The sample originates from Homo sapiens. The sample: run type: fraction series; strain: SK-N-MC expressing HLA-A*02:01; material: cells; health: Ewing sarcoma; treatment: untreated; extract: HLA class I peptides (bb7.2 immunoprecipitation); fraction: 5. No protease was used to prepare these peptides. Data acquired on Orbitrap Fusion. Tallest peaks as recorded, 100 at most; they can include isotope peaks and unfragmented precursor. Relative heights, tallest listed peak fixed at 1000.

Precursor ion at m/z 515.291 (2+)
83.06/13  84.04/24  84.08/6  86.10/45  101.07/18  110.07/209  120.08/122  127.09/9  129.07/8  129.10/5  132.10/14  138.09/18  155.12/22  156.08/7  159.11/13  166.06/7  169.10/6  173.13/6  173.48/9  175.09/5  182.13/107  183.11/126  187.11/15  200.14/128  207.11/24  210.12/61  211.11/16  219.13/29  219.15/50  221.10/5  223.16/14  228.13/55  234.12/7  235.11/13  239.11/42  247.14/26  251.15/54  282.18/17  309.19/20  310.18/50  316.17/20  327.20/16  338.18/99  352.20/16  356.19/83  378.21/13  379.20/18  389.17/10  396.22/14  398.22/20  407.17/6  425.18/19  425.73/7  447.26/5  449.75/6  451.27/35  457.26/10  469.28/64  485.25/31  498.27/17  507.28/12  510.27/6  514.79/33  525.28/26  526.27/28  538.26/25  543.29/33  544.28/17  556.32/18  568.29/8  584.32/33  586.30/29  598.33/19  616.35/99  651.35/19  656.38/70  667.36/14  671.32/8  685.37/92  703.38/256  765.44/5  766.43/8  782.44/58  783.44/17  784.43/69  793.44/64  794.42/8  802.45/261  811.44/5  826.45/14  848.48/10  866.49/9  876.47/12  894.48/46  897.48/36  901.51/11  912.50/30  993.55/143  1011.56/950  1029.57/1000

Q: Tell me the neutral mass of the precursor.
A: 1028.567 Da, from (m/z − 1.00728) × 2.

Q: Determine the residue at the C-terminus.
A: Valine, written V.

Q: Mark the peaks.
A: 84.04 is imm. Q-NH3, 86.10 is imm. L/I, 101.07 is a1, 110.07 is imm. H, 120.08 is imm. F, 159.11 is int VS-CO, 169.10 is int VS-H2O, 187.11 is int VS, 200.14 is a2, 207.11 is int SF-CO, 210.12 is b2-H2O, 211.11 is b2-NH3, 219.13 is y2, 221.10 is int HT-H2O, 223.16 is int LH-CO, 228.13 is b2, 235.11 is int SF, 239.11 is int HT, 251.15 is int LH, 309.19 is b3-H2O, 310.18 is b3-NH3, 327.20 is b3, 338.18 is y3-H2O, 352.20 is y6++, 356.19 is y3, 396.22 is b4-H2O, 398.22 is int FLH, 447.26 is int VSFL, 451.27 is y4-H2O, 469.28 is y4, 485.25 is int SFLH, 543.29 is b5-H2O, 544.28 is b5-NH3, 598.33 is y5-H2O, 616.35 is y5, 656.38 is b6-H2O, 685.37 is y6-H2O, 703.38 is y6, 784.43 is y7-H2O, 793.44 is b7-H2O, 794.42 is b7-NH3, 802.45 is y7, 811.44 is b7, 894.48 is b8-H2O, 901.51 is y8, 912.50 is b8, 1029.57 is p

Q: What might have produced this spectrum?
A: QVVSFLHTV (prob. 99%)

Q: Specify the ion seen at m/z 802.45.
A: The peak at m/z 802.45 is the ion y7, which here means the last 7 residues (VSFLHTV), charge 1+.

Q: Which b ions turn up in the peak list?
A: b2, b3, b7 and b8.

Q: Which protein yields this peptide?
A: Transcriptional regulator ATRX (ATRX, P46100), residues 1603 to 1611.

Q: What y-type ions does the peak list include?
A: y2, y3, y4, y5, y6, y7 and y8.